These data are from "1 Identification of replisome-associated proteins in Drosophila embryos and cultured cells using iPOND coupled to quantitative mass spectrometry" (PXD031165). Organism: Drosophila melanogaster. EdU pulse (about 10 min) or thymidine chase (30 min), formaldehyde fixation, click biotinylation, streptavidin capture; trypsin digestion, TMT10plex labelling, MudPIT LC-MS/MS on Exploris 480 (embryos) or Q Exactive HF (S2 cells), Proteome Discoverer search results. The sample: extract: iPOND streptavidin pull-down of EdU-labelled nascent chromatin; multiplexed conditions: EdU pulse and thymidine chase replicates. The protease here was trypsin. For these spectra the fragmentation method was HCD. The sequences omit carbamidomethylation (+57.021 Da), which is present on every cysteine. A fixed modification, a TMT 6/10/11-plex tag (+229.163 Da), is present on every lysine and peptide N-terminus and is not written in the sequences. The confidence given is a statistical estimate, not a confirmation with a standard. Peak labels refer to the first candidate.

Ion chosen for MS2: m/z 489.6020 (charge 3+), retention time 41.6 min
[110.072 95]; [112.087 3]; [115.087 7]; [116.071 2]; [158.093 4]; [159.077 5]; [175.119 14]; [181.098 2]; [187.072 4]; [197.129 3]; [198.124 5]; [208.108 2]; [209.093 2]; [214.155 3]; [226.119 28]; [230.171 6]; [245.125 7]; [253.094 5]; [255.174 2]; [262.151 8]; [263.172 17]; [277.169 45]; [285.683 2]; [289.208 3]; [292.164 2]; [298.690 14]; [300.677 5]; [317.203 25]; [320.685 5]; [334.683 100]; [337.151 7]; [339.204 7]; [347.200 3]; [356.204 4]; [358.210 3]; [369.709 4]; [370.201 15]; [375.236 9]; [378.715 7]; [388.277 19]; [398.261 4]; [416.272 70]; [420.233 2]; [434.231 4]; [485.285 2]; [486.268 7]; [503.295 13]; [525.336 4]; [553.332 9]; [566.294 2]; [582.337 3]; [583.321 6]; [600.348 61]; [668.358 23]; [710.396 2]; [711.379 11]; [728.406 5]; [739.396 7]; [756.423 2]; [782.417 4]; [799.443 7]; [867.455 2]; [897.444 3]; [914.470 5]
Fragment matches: 175.12 [y1+] | 262.15 [y2+] | 375.24 [y3+] | 503.30 [y4+] | 600.35 [y5+] | 300.68 [y5++] | 728.41 [y6+] | 799.44 [y7+] | 914.47 [y8+] | 317.20 [b1+] | 416.27 [b2+] | 553.33 [b3+] | 277.17 [b3++] | 668.36 [b4+] | 334.68 [b4++] | 739.40 [b5+] | 370.20 [b5++] | 867.46 [b6+] | 434.23 [b6++] | 158.09 [y1-NH3+] | 245.13 [y2-NH3+] | 358.21 [y3-NH3+] | 485.29 [y4-H2O+] | 486.27 [y4-NH3+] | 582.34 [y5-H2O+] | 583.32 [y5-NH3+] | 292.16 [y5-NH3++] | 710.40 [y6-H2O+] | 711.38 [y6-NH3+] | 782.42 [y7-NH3+] | 897.44 [y8-NH3+] | 398.26 [b2-H2O+] | 289.21 [a1+] | 388.28 [a2+] | 525.34 [a3+] | 159.08 [internal-DA-CO] | 187.07 [internal-DA] | 198.12 [internal-QP-CO] | 226.12 [internal-QP] | 253.09 [internal-HD] | 339.20 [internal-PQI] | 110.07 [imm H] | 112.09 [imm R-NH3] | 230.17 [whole tag]
Leading candidate: SVHDAQPQISR (99%)
PTMs: only the fixed ones | Precursor error: +0.1 ppm | Protein match: Homeotic protein female sterile (fs(1)h, P13709) | Precursor neutral mass: 1465.784 Da | Order not fixed by the main ion series: none